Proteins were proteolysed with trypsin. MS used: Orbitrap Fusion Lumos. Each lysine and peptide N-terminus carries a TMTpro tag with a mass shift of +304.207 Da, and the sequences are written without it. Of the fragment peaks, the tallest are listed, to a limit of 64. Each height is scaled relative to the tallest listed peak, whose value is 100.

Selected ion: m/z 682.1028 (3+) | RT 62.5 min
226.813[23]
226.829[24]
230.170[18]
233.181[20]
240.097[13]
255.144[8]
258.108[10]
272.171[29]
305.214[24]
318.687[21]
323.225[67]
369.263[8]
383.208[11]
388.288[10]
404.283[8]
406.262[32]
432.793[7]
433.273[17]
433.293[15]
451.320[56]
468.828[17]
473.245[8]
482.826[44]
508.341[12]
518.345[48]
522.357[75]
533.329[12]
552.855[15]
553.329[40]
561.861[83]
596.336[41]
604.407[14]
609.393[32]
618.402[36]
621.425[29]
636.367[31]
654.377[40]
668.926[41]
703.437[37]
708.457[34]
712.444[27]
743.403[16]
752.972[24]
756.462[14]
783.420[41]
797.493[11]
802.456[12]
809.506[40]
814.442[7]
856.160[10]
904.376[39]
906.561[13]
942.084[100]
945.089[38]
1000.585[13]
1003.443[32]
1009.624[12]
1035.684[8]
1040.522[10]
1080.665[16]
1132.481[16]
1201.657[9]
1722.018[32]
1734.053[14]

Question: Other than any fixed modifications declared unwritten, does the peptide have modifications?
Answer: No, there is none to report.

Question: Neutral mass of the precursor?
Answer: The value is 2043.287 Da, the product of (m/z − 1.00728) and 3.

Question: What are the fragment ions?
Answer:
- cleaved tag, 305.214
- b1^2+, 369.263
- b3^2+, 433.293
- y1, 451.320
- b4^2+, 482.826
- b5^2+, 518.345
- y2, 522.357
- b6-18^2+, 552.855
- b6^2+, 561.861
- b7-18^2+, 609.393
- b7^2+, 618.402
- y3, 621.425
- b8^2+, 668.926
- b9-18^2+, 703.437
- y4, 708.457
- b9^2+, 712.444
- b10-18^2+, 752.972
- b11^2+, 797.493
- y5, 809.506
- y7, 1009.624
- b5, 1035.684
- y8, 1080.665

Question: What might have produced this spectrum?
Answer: KGAVASLTSVAK
Assignment confidence: 99%
Other contenders: nothing close

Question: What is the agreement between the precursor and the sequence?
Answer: m/z (calc) = 682.1031; error = -0.4 ppm.

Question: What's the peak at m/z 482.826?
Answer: Peak at m/z 482.826, assigned b4^2+: the first 4 residues (KGAV), charge 2+.

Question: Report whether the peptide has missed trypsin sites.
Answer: 1, C-terminal to K1.

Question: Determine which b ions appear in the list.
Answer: b1, b3, b4, b5, b6, b7, b8, b9 and b11.